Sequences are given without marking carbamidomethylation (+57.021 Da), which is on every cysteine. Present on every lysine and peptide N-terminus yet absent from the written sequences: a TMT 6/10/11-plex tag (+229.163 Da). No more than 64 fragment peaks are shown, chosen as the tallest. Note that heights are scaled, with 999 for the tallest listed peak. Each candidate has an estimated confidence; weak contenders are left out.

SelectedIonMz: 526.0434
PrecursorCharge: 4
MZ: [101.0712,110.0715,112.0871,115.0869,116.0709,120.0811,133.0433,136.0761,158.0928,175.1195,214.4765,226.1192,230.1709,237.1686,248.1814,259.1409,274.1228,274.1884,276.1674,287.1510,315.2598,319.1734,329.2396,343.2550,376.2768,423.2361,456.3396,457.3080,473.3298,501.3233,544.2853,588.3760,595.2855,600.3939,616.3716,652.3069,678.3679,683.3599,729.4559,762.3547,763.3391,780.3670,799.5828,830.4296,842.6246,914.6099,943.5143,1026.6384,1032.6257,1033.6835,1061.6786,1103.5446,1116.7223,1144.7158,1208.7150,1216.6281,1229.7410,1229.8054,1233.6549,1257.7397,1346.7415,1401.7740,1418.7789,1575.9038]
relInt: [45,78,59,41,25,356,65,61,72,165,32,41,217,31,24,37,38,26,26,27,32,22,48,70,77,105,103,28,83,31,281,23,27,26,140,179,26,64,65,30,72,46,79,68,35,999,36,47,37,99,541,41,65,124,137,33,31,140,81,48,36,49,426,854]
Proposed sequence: VIKDFM(+15.99)IQGGDFTR [very strong]
Bonds covered: 12 of 13 | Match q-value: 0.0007 | Protein match: Peptidyl-prolyl cis-trans isomerase B (PPIB, P23284) | Protein positions: 96-109 | Taxon: Homo sapiens
Marked peaks: b4 (914.6099), b5 (1061.6786), immonium F (120.0811), intact tag (230.1709), y6 (652.3069), y1 (175.1195), b6 (1208.7150), b6-CH4SO (1144.7158), y3 (423.2361), a5 (1033.6835), b3 (799.5828), y7-NH3 (763.3391), y1-NH3 (158.0928), y12²⁺ (830.4296), immonium R-NH3 (112.0871), b1 (329.2396), y7 (780.3670), immonium Q (101.0712), y2-NH3 (259.1409), y7-H2O (762.3547), y5 (595.2855), y2 (276.1674)

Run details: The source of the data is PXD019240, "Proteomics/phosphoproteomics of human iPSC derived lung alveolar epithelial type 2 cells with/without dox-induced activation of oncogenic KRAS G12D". In terms of species, the sample is from Homo sapiens. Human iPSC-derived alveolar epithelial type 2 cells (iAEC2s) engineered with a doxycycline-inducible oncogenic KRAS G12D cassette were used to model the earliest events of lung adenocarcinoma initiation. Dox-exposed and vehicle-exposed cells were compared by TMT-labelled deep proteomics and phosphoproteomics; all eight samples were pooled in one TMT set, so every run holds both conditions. The sample: strain: iPSC line with NKX2-1 GFP and SFTPC tdTomato reporters; material: iPSC-derived alveolar epithelial type 2 cells; genotype: doxycycline-inducible KRAS G12D in AAVS1; extract: whole proteome; tmt mix: doxycycline vs vehicle. For digestion, trypsin was used. The peptides were measured on Q Exactive HF-X. Where isotope peaks gave a fragment's charge, it was converted to its singly charged m/z.